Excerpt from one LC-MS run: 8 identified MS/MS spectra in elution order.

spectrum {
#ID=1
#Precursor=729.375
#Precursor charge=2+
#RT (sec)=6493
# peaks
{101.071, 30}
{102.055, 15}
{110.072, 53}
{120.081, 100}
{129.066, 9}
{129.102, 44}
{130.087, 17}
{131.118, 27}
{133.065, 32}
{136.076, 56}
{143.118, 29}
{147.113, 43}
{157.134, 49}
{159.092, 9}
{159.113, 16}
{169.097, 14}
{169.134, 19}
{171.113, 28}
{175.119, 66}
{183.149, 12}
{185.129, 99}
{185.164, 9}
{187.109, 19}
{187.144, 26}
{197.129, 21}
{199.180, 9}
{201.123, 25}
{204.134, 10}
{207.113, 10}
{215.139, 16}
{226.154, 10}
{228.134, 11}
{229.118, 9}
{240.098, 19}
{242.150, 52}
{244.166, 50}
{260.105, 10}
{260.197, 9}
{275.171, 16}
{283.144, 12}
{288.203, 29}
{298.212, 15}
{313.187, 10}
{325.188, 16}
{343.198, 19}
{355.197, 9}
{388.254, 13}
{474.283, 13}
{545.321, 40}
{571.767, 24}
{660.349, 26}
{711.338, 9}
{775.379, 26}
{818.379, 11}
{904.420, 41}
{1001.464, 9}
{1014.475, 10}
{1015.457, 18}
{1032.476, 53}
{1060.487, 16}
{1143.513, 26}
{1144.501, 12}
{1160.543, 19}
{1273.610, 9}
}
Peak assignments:
| m/z | ion |
|---|---|
| 185.13 | b2 |
| 175.12 | y1 |
| 1032.48 | y8 |
| 157.13 | a2 |
| 904.42 | y7 |
| 545.32 | y4 |
| 101.07 | imm. Q |
| 288.20 | y2 |
| 775.38 | y6 |
| 660.35 | y5 |
| 1143.51 | y9-NH3 |
| 571.77 | y9-H2O^2+ |
| 1160.54 | y9 |
| 1015.46 | y8-NH3 |
| 298.21 | b3 |
| 102.06 | imm. E |
| 474.28 | y3 |
| 313.19 | internal ALQ |
| 1014.48 | y8-H2O |
| 159.09 | imm. W |
| 1273.61 | y10 |
Potential peptides:
- LALQQEDDAWIR 99%

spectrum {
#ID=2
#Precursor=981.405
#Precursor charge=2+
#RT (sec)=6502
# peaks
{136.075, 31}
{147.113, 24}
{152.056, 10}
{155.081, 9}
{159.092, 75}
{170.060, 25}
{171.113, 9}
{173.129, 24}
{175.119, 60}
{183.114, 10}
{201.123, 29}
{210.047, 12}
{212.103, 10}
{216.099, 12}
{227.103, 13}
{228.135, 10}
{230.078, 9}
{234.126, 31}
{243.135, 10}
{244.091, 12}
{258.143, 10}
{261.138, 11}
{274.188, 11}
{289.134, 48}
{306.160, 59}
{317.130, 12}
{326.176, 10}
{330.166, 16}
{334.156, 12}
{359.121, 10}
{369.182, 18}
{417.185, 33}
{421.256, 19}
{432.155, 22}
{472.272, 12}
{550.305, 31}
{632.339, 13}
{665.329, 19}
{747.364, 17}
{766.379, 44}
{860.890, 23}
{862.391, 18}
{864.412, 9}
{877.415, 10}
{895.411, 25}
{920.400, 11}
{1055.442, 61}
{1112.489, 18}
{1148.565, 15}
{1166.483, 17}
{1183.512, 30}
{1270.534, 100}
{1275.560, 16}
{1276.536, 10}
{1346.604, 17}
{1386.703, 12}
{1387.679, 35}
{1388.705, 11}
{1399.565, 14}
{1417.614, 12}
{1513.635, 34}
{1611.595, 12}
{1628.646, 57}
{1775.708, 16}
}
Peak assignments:
| m/z | ion |
|---|---|
| 1270.53 | y10 |
| 159.09 | imm. W |
| 1055.44 | y8 |
| 175.12 | y1 |
| 306.16 | a2 |
| 1628.65 | y13 |
| 766.38 | y6 |
| 1513.64 | y12 |
| 550.31 | y4 |
| 1183.51 | y9 |
| 895.41 | y7 |
| 665.33 | y5 |
| 421.26 | y3 |
| 1166.48 | y9-NH3 |
| 1775.71 | y14 |
| 1399.57 | y11 |
| 334.16 | b2 |
| 216.10 | internal SQ |
| 244.09 | internal NE |
| 1611.60 | y13-NH3 |
| 274.19 | y2 |
| 877.42 | y7-H2O |
| 359.12 | internal DNE |
| 230.08 | internal DN |
Potential peptides:
- WFDNESQC(+57.02)ETDEFVR 99%

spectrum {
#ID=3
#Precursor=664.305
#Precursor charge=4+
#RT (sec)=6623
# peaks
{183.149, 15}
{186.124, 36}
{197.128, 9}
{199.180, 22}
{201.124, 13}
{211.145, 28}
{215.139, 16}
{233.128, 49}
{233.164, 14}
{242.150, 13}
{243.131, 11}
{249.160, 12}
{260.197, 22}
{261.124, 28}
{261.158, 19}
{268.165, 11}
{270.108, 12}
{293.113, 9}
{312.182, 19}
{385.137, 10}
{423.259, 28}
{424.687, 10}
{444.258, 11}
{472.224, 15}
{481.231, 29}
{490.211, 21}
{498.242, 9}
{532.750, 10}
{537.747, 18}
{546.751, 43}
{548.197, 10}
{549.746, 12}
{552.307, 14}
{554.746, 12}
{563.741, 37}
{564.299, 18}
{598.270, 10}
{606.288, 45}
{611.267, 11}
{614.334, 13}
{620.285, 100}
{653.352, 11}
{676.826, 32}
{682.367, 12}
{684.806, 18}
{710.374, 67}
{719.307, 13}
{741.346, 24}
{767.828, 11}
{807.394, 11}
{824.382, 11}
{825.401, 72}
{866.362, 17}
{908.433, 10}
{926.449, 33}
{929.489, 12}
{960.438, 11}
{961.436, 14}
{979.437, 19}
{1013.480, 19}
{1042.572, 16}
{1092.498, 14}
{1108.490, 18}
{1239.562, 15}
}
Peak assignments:
| m/z | ion |
|---|---|
| 620.29 | b10^2+ |
| 825.40 | y7 |
| 710.37 | y6 |
| 233.13 | internal PY-CO |
| 546.75 | b9^2+ |
| 926.45 | y8 |
| 676.83 | b11^2+ |
| 481.23 | b8^2+ |
| 423.26 | y3 |
| 261.12 | internal PY |
| 211.15 | b2 |
| 741.35 | b12^2+ |
| 260.20 | y2 |
| 1013.48 | y9 |
| 261.16 | internal FL |
| 537.75 | b9-H2O^2+ |
| 183.15 | a2 |
| 1239.56 | b10 |
| 472.22 | b8-H2O^2+ |
| 233.16 | internal FL-CO |
| 1092.50 | b9 |
| 552.31 | y4 |
| 653.35 | y5 |
| 807.39 | y7-H2O |
| 908.43 | y8-H2O |
| 498.24 | y9-H2O^2+ |
| 293.11 | internal EY |
Potential peptides:
- IPYPHDHTMFLEC(+57.02)STDGTEYIK 99%

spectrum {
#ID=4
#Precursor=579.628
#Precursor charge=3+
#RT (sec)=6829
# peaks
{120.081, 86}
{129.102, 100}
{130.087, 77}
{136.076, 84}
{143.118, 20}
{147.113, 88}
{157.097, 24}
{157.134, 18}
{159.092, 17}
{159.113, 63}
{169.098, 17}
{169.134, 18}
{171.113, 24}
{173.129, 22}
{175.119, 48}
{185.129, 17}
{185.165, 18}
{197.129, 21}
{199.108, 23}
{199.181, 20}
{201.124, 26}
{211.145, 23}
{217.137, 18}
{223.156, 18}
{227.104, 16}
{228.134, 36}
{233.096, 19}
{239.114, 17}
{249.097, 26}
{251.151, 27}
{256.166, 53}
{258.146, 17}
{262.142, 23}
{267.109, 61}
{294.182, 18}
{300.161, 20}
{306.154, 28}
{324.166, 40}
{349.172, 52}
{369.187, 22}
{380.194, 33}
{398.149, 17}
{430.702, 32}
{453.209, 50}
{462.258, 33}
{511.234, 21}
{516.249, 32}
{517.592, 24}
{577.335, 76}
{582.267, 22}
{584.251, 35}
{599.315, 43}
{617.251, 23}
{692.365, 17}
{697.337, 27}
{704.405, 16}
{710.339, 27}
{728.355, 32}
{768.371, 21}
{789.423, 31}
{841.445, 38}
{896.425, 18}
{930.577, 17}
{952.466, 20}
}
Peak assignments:
| m/z | ion |
|---|---|
| 129.10 | y1-H2O |
| 147.11 | y1 |
| 130.09 | y1-NH3 |
| 159.11 | a2 |
| 349.17 | y3 |
| 453.21 | b4 |
| 599.32 | y5 |
| 324.17 | b3 |
| 841.45 | y7 |
| 584.25 | b5 |
| 380.19 | internal LEH |
| 462.26 | y4 |
| 728.36 | y6 |
| 306.15 | b3-H2O |
| 697.34 | b6 |
| 710.34 | y6-H2O |
| 517.59 | y13^3+ |
| 262.14 | y2 |
| 768.37 | b7 |
| 511.23 | internal HEML |
| 300.16 | y5^2+ |
| 952.47 | y8-NH3 |
| 896.43 | b8 |
| 398.15 | internal HEM |
| 169.10 | b2-H2O |
Potential peptides:
- SVHEMLAQLEHISDK 99%

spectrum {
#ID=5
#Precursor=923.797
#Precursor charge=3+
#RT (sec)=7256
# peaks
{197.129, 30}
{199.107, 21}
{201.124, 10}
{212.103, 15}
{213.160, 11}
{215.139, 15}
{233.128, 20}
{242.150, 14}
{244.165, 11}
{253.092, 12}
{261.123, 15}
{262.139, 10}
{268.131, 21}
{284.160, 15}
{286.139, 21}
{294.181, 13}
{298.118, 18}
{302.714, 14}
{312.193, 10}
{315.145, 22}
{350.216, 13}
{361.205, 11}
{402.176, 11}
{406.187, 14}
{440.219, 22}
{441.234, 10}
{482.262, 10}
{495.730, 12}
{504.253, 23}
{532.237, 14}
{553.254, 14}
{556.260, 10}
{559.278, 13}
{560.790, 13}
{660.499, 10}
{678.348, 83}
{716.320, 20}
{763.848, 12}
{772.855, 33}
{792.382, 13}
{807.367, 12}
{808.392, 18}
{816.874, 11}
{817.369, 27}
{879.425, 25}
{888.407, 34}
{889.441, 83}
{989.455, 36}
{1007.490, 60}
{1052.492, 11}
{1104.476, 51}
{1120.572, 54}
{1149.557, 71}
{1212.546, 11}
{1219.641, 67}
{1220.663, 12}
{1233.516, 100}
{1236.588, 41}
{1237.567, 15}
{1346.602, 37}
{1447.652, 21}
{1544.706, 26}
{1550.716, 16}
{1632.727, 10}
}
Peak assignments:
| m/z | ion |
|---|---|
| 889.44 | y8 |
| 678.35 | y6 |
| 1149.56 | y10 |
| 1219.64 | b12 |
| 1007.49 | b10 |
| 1120.57 | b11 |
| 1236.59 | y11 |
| 879.43 | b9 |
| 504.25 | b10^2+ |
| 440.22 | b9^2+ |
| 315.15 | internal WQ |
| 233.13 | internal PY-CO |
| 808.39 | b8 |
| 1550.72 | y13 |
| 261.12 | internal PY |
| 212.10 | internal PN |
| 242.15 | internal QL |
| 532.24 | internal PGYVD |
| 792.38 | y7 |
| 560.79 | b11^2+ |
| 350.22 | b3 |
| 495.73 | b10-NH3^2+ |
| 213.16 | b2 |
| 402.18 | internal WQS |
| 361.21 | y3 |
| 262.14 | y2 |
Potential peptides:
- VLHTGADNAQLVWQSPYPNPGYVDK 99%

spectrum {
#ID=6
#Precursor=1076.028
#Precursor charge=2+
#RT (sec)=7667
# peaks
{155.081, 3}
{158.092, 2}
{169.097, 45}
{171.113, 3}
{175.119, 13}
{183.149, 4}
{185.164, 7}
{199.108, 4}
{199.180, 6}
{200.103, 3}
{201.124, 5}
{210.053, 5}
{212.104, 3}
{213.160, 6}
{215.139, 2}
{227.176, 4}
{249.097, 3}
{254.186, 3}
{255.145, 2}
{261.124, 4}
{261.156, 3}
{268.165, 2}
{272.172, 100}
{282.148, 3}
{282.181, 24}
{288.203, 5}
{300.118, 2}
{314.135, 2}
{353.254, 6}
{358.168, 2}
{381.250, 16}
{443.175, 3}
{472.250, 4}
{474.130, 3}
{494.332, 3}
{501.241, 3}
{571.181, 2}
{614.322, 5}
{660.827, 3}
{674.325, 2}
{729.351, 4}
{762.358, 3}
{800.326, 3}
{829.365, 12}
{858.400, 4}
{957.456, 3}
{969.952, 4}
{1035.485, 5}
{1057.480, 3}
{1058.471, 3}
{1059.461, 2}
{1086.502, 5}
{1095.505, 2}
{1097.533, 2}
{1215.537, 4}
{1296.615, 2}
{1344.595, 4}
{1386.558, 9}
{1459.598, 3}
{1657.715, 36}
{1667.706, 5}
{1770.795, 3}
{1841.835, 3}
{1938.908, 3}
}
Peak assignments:
| m/z | ion |
|---|---|
| 272.17 | y2 |
| 169.10 | internal PA |
| 1657.72 | y14 |
| 282.18 | internal IPA |
| 381.25 | b4 |
| 175.12 | y1 |
| 829.37 | y14^2+ |
| 185.16 | a2 |
| 213.16 | b2 |
| 353.25 | a4 |
| 614.32 | y5 |
| 1086.50 | y9 |
| 858.40 | y7 |
| 1344.60 | y11 |
| 969.95 | y17^2+ |
| 729.35 | y6 |
| 199.11 | internal PT |
| 1215.54 | y10 |
| 1459.60 | y12 |
| 1841.84 | y16 |
| 494.33 | b5 |
| 171.11 | internal PT-CO |
| 1938.91 | y17 |
| 501.24 | y4 |
| 443.18 | internal PTDE |
| 1770.80 | y15 |
| 957.46 | y8 |
| 314.14 | internal PTD |
| 255.15 | y2-NH3 |
| 158.09 | y1-NH3 |
Potential peptides:
- VIPALPTDEEEVEDLNDPR 99%

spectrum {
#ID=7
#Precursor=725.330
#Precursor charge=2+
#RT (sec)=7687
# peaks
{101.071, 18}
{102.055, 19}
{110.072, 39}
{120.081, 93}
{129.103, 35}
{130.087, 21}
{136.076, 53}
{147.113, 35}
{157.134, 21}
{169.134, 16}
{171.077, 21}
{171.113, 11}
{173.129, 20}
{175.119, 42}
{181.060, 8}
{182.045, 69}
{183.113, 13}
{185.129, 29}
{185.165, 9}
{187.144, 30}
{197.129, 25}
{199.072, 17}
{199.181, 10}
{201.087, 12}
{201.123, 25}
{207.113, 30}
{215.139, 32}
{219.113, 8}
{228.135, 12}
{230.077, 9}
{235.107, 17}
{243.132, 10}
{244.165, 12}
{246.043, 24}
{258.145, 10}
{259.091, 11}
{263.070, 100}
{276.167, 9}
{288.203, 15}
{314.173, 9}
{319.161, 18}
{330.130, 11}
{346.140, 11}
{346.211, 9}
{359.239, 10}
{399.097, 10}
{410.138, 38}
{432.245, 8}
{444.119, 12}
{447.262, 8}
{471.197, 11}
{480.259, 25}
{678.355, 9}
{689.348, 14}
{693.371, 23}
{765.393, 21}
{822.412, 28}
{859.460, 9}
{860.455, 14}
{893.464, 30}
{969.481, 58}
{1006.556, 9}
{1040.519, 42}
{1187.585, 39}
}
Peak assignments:
| m/z | ion |
|---|---|
| 263.07 | b2 |
| 120.08 | imm. F |
| 969.48 | y8 |
| 1040.52 | y9 |
| 175.12 | y1 |
| 1187.59 | y10 |
| 410.14 | b3 |
| 822.41 | y7 |
| 480.26 | y4 |
| 693.37 | y6 |
| 102.06 | imm. E |
| 199.07 | b2-CH4SO |
| 346.14 | b3-CH4SO |
| 276.17 | y2 |
Potential peptides:
- DM(+15.99)FAFENVGFTR 99%

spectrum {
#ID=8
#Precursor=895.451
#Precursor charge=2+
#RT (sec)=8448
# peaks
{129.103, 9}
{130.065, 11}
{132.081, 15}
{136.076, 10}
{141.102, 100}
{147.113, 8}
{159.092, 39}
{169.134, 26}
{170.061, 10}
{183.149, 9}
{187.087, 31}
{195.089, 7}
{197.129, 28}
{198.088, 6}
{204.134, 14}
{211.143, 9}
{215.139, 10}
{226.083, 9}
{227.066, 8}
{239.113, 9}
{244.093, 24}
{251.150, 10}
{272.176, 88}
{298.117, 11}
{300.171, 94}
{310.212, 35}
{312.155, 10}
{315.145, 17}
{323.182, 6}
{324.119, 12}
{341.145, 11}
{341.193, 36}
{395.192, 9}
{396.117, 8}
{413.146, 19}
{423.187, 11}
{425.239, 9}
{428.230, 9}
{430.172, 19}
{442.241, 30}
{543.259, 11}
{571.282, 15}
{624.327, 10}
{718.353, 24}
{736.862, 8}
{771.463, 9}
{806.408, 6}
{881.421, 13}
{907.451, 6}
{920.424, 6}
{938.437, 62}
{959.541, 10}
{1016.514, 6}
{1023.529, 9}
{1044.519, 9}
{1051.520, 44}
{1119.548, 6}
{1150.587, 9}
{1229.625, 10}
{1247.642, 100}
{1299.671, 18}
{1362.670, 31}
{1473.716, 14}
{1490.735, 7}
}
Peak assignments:
| m/z | ion |
|---|---|
| 1247.64 | y11 |
| 300.17 | b2 |
| 272.18 | a2 |
| 938.44 | y8 |
| 1051.52 | y9 |
| 159.09 | imm. W |
| 341.19 | y3 |
| 310.21 | internal PVL |
| 1362.67 | y12 |
| 442.24 | y4 |
| 197.13 | internal PV |
| 169.13 | internal PV-CO |
| 718.35 | y6 |
| 244.09 | internal QD |
| 430.17 | internal WQD |
| 315.15 | internal WQ |
| 571.28 | y5 |
| 204.13 | y2 |
| 881.42 | y7 |
| 341.15 | internal QDP |
| 543.26 | b4 |
| 136.08 | imm. Y |
| 1229.63 | y11-H2O |
| 312.16 | internal DPV |
| 624.33 | y11^2+ |
| 428.23 | b3 |
| 239.11 | internal TH |
| 129.10 | y1-H2O |
| 1150.59 | y10 |
| 425.24 | internal DPVL |
| 147.11 | y1 |
| 736.86 | y13-H2O^2+ |
| 1490.74 | y13 |
| 195.09 | internal HG |
| 920.42 | y8-H2O |
| 323.18 | y3-H2O |
Potential peptides:
- LWQDPVLGYFETHGK 99%

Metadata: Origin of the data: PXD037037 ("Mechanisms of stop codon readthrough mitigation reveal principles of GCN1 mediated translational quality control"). Species listed for the study: Caenorhabditis elegans and Homo sapiens. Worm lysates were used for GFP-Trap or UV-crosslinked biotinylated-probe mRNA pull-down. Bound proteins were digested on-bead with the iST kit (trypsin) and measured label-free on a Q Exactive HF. The protease here was trypsin. Mass spectrometer Q Exactive HF, fragmentation HCD.